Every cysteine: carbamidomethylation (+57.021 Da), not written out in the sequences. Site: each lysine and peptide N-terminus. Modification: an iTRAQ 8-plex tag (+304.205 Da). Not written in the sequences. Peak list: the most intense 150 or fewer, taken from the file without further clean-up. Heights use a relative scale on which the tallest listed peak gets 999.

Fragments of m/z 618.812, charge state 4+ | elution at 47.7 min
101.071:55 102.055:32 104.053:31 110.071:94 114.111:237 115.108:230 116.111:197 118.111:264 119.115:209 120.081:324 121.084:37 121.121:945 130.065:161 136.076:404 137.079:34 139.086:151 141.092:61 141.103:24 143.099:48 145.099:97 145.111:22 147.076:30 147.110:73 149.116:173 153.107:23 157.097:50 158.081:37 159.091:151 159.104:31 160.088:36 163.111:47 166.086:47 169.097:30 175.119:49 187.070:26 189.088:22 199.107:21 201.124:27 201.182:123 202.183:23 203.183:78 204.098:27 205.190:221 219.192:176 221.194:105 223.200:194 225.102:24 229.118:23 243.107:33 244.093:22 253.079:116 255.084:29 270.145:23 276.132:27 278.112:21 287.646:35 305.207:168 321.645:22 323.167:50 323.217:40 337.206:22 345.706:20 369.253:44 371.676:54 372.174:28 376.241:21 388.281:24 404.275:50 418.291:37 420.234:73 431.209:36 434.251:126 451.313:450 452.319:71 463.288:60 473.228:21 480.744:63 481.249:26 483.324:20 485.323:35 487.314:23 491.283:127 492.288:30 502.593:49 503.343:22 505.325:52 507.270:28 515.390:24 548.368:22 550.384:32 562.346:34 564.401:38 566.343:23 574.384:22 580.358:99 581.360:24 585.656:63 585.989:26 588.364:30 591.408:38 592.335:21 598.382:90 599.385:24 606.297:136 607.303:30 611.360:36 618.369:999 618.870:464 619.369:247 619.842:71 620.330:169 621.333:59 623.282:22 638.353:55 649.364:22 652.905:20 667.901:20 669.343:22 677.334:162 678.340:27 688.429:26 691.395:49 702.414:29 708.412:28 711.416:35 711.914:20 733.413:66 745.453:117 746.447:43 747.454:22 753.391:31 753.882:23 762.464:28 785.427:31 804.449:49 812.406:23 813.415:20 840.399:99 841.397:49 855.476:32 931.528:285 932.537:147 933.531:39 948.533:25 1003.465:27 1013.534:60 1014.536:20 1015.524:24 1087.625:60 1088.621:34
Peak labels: 101.07: Q immonium; 102.06: E immonium; 114.11: reporter; 115.11: reporter; 116.11: reporter; 118.11: reporter; 119.12: reporter; 121.12: reporter; 136.08: Y immonium; 137.08: Y immonium isotope; 159.09: W immonium; 305.21: whole tag; 345.71: y3-H2O²⁺; 420.23: b1; 451.31: y1; 452.32: y1 isotope; 562.35: y2-H2O; 580.36: y2; 581.36: y2 isotope; 606.30: b3; 607.30: b3 isotope; 669.34: y8-H2O²⁺; 677.33: b4; 678.34: b4 isotope; 691.40: y3-NH3; 708.41: y3; 812.41: a5; 813.42: a5 isotope; 840.40: b5; 841.40: b5 isotope; 855.48: y4; 1003.47: b6
Peptide call: DADAYYNQWSVFQEK - high
Modifications: only the fixed ones; Elemental formula: C99[13C]14H162N26[15N]2O34; Theoretical neutral mass: 2471.2219 Da; Explained intensity: 35%; Bond coverage: 9 of 14; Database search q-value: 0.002; Neutral mass: 2471.219 Da; Residues the ladder does not order: A2-D3, N7-V11

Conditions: Organism(s): Penaeus vannamei. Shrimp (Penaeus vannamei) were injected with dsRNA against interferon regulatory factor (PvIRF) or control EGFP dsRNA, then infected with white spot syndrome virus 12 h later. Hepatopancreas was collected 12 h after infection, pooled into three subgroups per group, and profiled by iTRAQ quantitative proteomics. Conditions of this sample: material: hepatopancreas; treatment: white spot syndrome virus infection; time: 12 h post infection. Proteins were proteolysed with trypsin. The instrument in this experiment was Q Exactive HF.